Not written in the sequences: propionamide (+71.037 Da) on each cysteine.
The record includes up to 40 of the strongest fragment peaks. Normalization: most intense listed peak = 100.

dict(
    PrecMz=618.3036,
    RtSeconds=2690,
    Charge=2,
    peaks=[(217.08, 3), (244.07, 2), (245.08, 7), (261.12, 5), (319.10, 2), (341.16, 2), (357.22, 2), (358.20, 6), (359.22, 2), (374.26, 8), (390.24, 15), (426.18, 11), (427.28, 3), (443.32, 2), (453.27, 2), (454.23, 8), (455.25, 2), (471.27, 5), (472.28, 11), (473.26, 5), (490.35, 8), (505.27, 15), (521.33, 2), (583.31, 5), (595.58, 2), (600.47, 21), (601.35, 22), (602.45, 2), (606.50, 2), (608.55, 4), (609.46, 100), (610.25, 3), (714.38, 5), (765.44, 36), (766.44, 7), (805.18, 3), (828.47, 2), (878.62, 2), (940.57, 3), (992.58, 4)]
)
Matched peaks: y3 +SGR 319.10, y4 +A 390.24, y5 +D 505.27, y7 +FL 765.44, y8 +I 878.62, y10 +GG 992.58, b2 +QD 244.07, b4 +GG 358.20, b5 +I 471.27, y7-H2O 2+ 374.26, b4-NH3 341.16, b5-H2O 453.27, b5-NH3 454.23, b7-NH3 714.38, b8-H2O 828.47, a5 443.32, b6-H2O or y6-H2O 600.47, b6-NH3 or y6-NH3 601.35, parent-H2O 2+ 609.46, b4 iso1 359.22, b5-NH3 iso1 455.25, y7 iso1 766.44
Candidate peptides:
  QDGGIFLDASGR [confident, 99%]
Chemical formula: C52H82N16O19
Theoretical neutral mass: 1234.5942 Da
Precursor error: -1.3 ppm
Matched intensity: 77%
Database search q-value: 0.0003
Residues whose order the peaks leave open: Q1-D2, F6-L7, S10-R12

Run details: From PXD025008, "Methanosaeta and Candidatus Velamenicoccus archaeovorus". Experimental condition: run type: fraction series; organism: Methanosaeta and Candidatus Velamenicoccus archaeovorus (enrichment culture); material: cells; medium: methanogenic medium with limonene as carbon source; extract: 10 000 S pellet (10kS cells); fraction: gel slice 10. Digestion of the proteins employed trypsin. Instrument = LTQ Orbitrap Velos; fragmentation = CID. Fragment masses are of low resolution, good to about 0.5 m/z.